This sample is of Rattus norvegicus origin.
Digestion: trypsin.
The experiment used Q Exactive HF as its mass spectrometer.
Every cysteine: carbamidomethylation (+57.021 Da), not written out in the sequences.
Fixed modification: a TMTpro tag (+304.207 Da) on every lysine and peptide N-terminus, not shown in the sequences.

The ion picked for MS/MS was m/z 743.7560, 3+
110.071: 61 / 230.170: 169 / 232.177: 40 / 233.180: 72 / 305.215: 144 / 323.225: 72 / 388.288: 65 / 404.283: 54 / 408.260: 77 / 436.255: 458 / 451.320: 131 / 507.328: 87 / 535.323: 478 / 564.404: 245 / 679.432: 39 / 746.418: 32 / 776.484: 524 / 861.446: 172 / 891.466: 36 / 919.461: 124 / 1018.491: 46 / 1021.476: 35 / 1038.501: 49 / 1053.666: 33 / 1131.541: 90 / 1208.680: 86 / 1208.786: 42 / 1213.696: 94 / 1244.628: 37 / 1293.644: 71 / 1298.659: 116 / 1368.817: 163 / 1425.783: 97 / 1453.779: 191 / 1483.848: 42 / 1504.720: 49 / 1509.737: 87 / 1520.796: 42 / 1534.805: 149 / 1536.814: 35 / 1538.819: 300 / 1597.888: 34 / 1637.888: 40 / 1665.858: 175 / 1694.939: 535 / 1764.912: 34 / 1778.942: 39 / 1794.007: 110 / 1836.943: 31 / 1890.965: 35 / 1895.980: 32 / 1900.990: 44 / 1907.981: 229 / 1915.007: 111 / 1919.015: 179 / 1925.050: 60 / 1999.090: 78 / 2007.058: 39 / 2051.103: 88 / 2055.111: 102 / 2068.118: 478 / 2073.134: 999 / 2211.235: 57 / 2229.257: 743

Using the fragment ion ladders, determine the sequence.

The uncharged mass of the precursor at m/z 743.7560 (3+) is 2228.246 Da.

The y ladder begins at 19.018 (water plus a proton) and is read from the C-terminus:
y1 451.320: +432.302 = K(+304.21)
y2 564.404: +113.084 = L/I
y3 679.432: +115.028 = D
y4 776.484: +97.052 = P
y5 1208.786: +432.302 = K(+304.21)
y6 1368.817: +160.031 = C(+57.02)
y7 1483.848: +115.031 = D
y8 1597.888: +114.040 = N
y9 1694.939: +97.051 = P
y10 1794.007: +99.068 = V
Spacing between the final y ion and MH+: 435.25 = M with the terminal +304.21

b series, N-terminal residue first, counted from a proton (1.007):
b1 436.255: +435.248 = M with the terminal +304.21
b2 535.323: +99.068 = V
b4 746.418: +211.095 = a gap that may be N + P (this step gives no order)
b5 861.446: +115.028 = D
b6 1021.476: +160.030 = C(+57.02)
b7 1453.779: +432.303 = K(+304.21)
b9 1665.858: +212.079 = a gap that may be D + P (this step gives no order)
b10 1778.942: +113.084 = L/I
(MH+ - H2O) less the final b ion: 432.30 = K(+304.21)

Match = MVPNDCKPDLK, mass (calc.) = 2228.248 Da. These steps cannot tell L from I.

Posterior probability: 99%
Marked peaks: 305.215 [intact tag] | 408.260 [a1] | 436.255 [b1] | 451.320 [y1] | 507.328 [a2] | 535.323 [b2] | 564.404 [y2] | 679.432 [y3] | 746.418 [b4] | 776.484 [y4] | 861.446 [b5] | 919.461 [internal PNDCK] | 1021.476 [b6] | 1208.786 [y5] | 1368.817 [y6] | 1425.783 [a7] | 1453.779 [b7] | 1483.848 [y7] | 1597.888 [y8] | 1665.858 [b9] | 1694.939 [y9] | 1778.942 [b10] | 1794.007 [y10] | 2229.257 [p]